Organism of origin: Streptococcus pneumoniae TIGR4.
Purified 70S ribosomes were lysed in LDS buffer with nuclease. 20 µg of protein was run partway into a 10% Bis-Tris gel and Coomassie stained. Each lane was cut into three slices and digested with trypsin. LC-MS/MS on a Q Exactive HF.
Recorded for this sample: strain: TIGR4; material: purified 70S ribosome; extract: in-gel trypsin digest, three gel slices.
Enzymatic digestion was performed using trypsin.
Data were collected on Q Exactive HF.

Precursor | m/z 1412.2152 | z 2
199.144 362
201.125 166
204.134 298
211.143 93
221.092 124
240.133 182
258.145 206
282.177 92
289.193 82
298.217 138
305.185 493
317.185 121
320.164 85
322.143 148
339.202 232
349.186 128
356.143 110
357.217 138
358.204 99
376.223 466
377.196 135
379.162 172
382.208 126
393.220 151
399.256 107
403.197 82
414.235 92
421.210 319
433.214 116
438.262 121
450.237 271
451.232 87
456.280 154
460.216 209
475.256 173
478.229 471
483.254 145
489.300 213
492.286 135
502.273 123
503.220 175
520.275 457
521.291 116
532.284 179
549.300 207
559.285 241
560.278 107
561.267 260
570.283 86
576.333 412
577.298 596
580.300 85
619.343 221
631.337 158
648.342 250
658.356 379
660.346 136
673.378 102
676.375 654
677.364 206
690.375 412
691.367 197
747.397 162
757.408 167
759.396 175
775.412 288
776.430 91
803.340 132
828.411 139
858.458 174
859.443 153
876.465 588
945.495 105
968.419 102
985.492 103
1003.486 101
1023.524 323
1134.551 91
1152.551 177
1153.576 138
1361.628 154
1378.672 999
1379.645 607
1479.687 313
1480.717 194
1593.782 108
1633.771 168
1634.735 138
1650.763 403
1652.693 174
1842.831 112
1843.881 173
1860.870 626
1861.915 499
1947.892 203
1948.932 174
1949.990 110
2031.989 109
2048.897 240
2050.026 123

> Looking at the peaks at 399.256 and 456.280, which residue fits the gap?
The separation is 57.024, consistent with glycine (G) at residue mass 57.021.

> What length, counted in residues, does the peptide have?
27 residues in total.

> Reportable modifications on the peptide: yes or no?
No reportable modification.

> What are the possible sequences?
VVVTGYGVTSPIGNTPEEFWNSLATGK (prob. 99%)

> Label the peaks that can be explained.
204.13 y2+; 305.19 y3+; 376.22 y4+; 489.30 y5+; 576.33 y6+; 690.38 y7+; 876.47 y8+; 1023.52 y9+; 1152.55 y10+; 1378.67 y12+; 1479.69 y13+; 1593.78 y14+; 1650.76 y15+; 199.14 b2+; 298.22 b3+; 399.26 b4+; 456.28 b5+; 619.34 b6+; 676.38 b7+; 358.20 y4-H2O+; 859.44 y8-NH3+; 1134.55 y10-H2O+; 1361.63 y12-NH3+; 1633.77 y15-NH3+; 1843.88 y17-NH3+; 2031.99 y19-NH3+; 658.36 b7-H2O+; 858.46 b9-H2O+; 945.50 b10-H2O+; 240.13 internal VTG-H2O; 258.15 internal VTG; 356.14 internal PEE; 379.16 internal TGYG; 382.21 internal PIGN; 421.21 internal VTGY; 483.25 internal PIGNT

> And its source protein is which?
3-oxoacyl-[acyl-carrier-protein] synthase 2 (fabF, A0A0H2UNK4), residues 6 to 32.

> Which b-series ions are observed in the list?
b2, b3, b4, b5, b6 and b7.

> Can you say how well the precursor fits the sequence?
A theoretical m/z of 1412.2136 puts the error at +1.1 ppm.